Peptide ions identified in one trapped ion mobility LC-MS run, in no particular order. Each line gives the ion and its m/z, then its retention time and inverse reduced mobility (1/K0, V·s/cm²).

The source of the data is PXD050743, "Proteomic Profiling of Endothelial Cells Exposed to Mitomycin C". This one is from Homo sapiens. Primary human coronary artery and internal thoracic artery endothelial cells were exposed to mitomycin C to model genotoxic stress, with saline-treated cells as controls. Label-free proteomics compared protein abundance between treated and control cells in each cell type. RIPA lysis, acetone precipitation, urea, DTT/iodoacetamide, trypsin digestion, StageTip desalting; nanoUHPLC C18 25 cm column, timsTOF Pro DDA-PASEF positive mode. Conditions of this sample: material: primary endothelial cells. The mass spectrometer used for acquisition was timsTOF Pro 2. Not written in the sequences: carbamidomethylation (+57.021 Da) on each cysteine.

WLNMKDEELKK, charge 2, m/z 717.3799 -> 1/K0 1.032, RT 17.6 min
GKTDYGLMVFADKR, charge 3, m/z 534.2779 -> 1/K0 0.840, RT 27.5 min
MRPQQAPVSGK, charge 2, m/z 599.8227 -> 1/K0 0.915, RT 7.1 min
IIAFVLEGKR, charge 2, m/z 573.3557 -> 1/K0 0.950, RT 31.6 min
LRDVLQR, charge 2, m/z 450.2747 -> 1/K0 0.816, RT 11.1 min
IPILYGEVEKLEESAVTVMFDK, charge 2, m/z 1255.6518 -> 1/K0 1.412, RT 63.1 min
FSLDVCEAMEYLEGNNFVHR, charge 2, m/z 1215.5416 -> 1/K0 1.354, RT 60.1 min
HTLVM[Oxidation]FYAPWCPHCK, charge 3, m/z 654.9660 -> 1/K0 0.932, RT 37.3 min
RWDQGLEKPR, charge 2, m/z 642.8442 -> 1/K0 0.997, RT 10.7 min
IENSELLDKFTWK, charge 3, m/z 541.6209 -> 1/K0 0.825, RT 41.4 min
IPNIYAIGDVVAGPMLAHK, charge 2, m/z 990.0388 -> 1/K0 1.261, RT 57.1 min
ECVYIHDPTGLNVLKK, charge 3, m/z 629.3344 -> 1/K0 0.897, RT 29.3 min
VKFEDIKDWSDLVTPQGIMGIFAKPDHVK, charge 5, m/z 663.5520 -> 1/K0 0.921, RT 60.1 min
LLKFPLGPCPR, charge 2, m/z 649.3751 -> 1/K0 0.979, RT 34.9 min
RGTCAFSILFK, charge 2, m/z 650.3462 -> 1/K0 0.955, RT 39.0 min
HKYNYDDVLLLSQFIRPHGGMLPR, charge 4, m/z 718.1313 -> 1/K0 1.035, RT 51.9 min
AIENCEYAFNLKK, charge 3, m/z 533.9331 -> 1/K0 0.815, RT 22.2 min
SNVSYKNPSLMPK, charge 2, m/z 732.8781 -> 1/K0 1.016, RT 16.6 min
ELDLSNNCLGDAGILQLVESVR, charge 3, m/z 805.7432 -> 1/K0 1.039, RT 61.8 min
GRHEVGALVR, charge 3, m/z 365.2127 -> 1/K0 0.749, RT 7.9 min
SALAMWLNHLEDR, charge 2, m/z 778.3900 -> 1/K0 1.089, RT 49.7 min
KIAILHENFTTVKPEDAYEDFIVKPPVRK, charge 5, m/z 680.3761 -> 1/K0 0.981, RT 42.0 min
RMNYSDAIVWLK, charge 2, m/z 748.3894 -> 1/K0 1.058, RT 40.2 min
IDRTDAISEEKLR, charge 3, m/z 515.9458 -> 1/K0 0.879, RT 12.4 min
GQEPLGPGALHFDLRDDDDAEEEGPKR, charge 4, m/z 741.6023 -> 1/K0 0.938, RT 33.7 min
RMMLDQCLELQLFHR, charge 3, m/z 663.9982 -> 1/K0 0.921, RT 46.6 min
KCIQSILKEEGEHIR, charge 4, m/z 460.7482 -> 1/K0 0.764, RT 18.6 min
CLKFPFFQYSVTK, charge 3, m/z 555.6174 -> 1/K0 0.764, RT 50.7 min
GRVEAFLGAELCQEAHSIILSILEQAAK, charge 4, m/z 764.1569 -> 1/K0 1.022, RT 64.0 min
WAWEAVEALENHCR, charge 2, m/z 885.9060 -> 1/K0 1.166, RT 44.6 min
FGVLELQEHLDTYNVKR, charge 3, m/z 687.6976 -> 1/K0 0.953, RT 38.7 min
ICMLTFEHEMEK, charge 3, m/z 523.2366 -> 1/K0 0.817, RT 33.3 min
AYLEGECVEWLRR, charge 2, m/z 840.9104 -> 1/K0 1.098, RT 33.0 min
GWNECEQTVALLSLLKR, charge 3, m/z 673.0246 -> 1/K0 0.950, RT 56.0 min
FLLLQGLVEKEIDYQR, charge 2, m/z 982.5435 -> 1/K0 1.268, RT 56.2 min
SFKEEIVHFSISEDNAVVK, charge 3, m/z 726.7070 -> 1/K0 0.932, RT 37.9 min
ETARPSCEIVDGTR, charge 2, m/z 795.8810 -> 1/K0 1.027, RT 11.4 min
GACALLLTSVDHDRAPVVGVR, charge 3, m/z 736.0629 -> 1/K0 1.006, RT 37.0 min
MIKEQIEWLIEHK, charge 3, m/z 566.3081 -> 1/K0 0.840, RT 44.5 min
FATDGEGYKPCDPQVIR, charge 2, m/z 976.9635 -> 1/K0 1.139, RT 21.6 min
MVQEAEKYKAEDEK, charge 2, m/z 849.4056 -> 1/K0 1.085, RT 7.8 min
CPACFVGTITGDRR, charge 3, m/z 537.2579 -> 1/K0 0.849, RT 23.0 min
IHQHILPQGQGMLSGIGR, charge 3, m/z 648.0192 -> 1/K0 0.891, RT 28.0 min
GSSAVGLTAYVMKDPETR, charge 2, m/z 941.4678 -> 1/K0 1.229, RT 31.9 min
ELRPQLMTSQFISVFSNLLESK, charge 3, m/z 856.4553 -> 1/K0 1.014, RT 63.3 min
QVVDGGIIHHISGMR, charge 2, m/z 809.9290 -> 1/K0 1.098, RT 25.1 min
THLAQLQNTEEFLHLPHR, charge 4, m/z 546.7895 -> 1/K0 0.821, RT 34.3 min
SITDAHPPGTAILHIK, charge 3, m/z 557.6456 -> 1/K0 0.904, RT 28.0 min
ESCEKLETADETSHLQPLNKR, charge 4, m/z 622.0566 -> 1/K0 0.879, RT 15.6 min
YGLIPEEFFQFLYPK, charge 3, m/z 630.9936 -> 1/K0 0.872, RT 63.9 min
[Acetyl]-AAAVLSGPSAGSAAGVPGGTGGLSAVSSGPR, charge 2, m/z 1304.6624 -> 1/K0 1.432, RT 46.7 min
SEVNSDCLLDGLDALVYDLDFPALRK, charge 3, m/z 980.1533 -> 1/K0 1.149, RT 63.8 min
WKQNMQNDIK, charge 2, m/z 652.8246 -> 1/K0 0.971, RT 10.3 min
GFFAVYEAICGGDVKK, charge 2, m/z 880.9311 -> 1/K0 1.159, RT 45.9 min
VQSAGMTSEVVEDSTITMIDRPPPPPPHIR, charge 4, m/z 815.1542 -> 1/K0 0.982, RT 44.0 min
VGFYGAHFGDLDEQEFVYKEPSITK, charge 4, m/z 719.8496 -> 1/K0 0.920, RT 46.0 min
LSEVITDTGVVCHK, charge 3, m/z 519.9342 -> 1/K0 0.812, RT 21.3 min
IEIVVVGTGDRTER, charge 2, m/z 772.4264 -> 1/K0 1.069, RT 24.5 min
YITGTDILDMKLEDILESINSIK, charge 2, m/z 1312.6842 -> 1/K0 1.369, RT 63.4 min
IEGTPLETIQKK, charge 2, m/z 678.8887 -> 1/K0 1.017, RT 18.2 min
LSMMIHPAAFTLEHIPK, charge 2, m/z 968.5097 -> 1/K0 1.243, RT 45.5 min
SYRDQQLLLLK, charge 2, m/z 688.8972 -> 1/K0 1.043, RT 28.6 min
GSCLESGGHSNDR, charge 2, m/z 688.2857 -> 1/K0 0.959, RT 5.9 min
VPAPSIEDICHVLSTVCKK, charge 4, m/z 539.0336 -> 1/K0 0.810, RT 50.7 min
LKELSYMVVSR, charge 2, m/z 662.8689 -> 1/K0 0.971, RT 25.3 min
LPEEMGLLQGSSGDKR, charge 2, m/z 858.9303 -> 1/K0 1.140, RT 25.3 min
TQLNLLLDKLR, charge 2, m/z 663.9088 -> 1/K0 1.016, RT 43.3 min
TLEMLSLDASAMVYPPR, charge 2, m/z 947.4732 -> 1/K0 1.286, RT 55.3 min
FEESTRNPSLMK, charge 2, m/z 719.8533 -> 1/K0 1.026, RT 13.2 min